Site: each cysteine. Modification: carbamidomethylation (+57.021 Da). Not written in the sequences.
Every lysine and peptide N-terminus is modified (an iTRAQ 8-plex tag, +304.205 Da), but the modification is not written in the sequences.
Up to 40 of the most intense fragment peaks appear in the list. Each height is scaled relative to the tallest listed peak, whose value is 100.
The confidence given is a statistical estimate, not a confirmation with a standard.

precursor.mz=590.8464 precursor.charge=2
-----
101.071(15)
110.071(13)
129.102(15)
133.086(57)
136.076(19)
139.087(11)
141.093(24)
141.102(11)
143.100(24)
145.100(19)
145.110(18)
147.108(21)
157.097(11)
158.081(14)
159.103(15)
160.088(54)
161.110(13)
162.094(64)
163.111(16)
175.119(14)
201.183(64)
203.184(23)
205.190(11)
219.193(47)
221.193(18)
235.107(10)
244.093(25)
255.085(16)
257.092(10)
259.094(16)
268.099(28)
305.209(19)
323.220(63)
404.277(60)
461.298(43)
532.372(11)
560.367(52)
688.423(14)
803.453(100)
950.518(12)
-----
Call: VGVQDFVL, near certain, 98%
Mods: only the fixed ones | Monoisotopic mass: 1179.6806 Da | Share of listed intensity explained: 30% | Observed mass: 1179.678 Da | Order taken from the database: V7-L8
Annotation:
immonium Q 101.071
intact tag 305.209
b1 404.277
b2 461.298
a3 532.372
b3 560.367
b4 688.423
b5 803.453
b6 950.518

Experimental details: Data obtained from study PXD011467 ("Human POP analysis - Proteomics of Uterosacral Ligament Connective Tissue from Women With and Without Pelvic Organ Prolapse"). The specimen is from Homo sapiens. The sample: material: uterosacral ligament connective tissue. Proteins were proteolysed with trypsin. Acquisition instrument: Q Exactive.